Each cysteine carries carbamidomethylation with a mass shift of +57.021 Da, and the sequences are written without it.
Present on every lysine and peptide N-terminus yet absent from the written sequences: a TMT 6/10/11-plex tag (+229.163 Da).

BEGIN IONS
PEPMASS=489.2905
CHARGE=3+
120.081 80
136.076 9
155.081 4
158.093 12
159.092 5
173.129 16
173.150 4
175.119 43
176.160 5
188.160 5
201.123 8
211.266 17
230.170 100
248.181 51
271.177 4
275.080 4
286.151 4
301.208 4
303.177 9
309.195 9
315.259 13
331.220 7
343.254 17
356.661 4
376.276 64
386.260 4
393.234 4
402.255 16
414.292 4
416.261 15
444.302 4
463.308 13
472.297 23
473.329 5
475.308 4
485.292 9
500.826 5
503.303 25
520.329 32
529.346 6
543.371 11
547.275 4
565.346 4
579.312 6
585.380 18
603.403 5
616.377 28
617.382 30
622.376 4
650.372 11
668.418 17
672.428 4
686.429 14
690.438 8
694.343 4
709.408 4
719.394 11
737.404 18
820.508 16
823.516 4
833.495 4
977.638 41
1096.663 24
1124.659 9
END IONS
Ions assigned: 230.170 -> tag ion, 120.081 -> immonium F, 175.119 -> y1, 616.377 -> y5, 503.303 -> b3, 737.404 -> b5, 402.255 -> b2, 416.261 -> y3, 158.093 -> y1-NH3, 650.372 -> b4, 719.394 -> b5-H2O, 485.292 -> b3-H2O, 303.177 -> y2, 331.220 -> b1, 529.346 -> y4, 622.376 -> a4, 286.151 -> y2-NH3, 475.308 -> a3, 709.408 -> a5
Suggested sequence: TATFSISILQR
Match confidence: firm, 99%
Chemical formula: C63[13C]4H113N16[15N]O19 | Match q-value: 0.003 | Observed mass: 1464.850 Da | Residues the ladder does not order: none

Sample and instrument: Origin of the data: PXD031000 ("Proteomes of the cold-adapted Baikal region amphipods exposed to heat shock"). Sample details: organism: Eulimnogammarus cyaneus; material: whole body; mixed conditions: heat shock (24.6 °C, 24 h), control 6 °C before and after exposition, pooled reference. Protease used: trypsin. Mass spectrometer used: Q Exactive. The software merged each recognised isotope cluster into one peak at charge 1.